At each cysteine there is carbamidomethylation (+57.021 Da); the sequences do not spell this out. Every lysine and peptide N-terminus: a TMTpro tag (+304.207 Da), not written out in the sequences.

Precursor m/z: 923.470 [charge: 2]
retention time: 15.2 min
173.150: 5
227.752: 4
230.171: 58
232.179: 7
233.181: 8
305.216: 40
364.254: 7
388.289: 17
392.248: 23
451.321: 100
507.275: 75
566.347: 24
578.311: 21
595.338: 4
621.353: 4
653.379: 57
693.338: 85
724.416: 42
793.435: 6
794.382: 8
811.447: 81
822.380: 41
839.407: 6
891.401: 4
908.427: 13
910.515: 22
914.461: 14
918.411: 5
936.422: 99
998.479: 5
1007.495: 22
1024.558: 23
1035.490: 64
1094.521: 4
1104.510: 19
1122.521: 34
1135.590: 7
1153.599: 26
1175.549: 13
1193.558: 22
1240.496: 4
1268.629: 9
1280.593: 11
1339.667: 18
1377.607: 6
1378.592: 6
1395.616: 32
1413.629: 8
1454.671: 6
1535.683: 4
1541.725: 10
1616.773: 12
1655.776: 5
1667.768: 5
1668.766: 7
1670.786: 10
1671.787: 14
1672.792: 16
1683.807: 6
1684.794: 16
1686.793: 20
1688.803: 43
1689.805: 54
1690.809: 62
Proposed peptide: SDADENVSASDK, almost certain, 99%
Modified residues: only the fixed ones | Formula: C63[13C]14H126N16[15N]4O31 | Theoretical neutral mass: 1844.9249 Da | Intensity explained: 72% | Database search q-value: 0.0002 | Protein: DNA repair protein RAD50 (RAD50, Q92878) | Residues: 1167-1178 | Precursor neutral mass: 1844.925 Da | Residues whose order the peaks leave open: none
Labelled peaks:
- intact tag, 305.216
- a1, 364.254
- b1, 392.248
- y1, 451.321
- b2, 507.275
- y2, 566.347
- b3, 578.311
- y3, 653.379
- b4, 693.338
- y4, 724.416
- y5-H2O, 793.435
- a5, 794.382
- y5, 811.447
- b5, 822.380
- a6, 908.427
- y6, 910.515
- precursor-H2O 2+, 914.461
- b6-H2O, 918.411
- b6, 936.422
- a7, 1007.495
- y7, 1024.558
- b7, 1035.490
- a8, 1094.521
- b8-H2O, 1104.510
- b8, 1122.521
- y8-H2O, 1135.590
- y8, 1153.599
- b9-H2O, 1175.549
- b9, 1193.558
- y9, 1268.629
- b10, 1280.593
- y10, 1339.667
- b11-H2O, 1377.607
- b11-NH3, 1378.592
- b11, 1395.616

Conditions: Sample from Homo sapiens. Conditions of this sample: material: cells. Proteolytic enzyme: trypsin. Spectra were acquired by HCD fragmentation.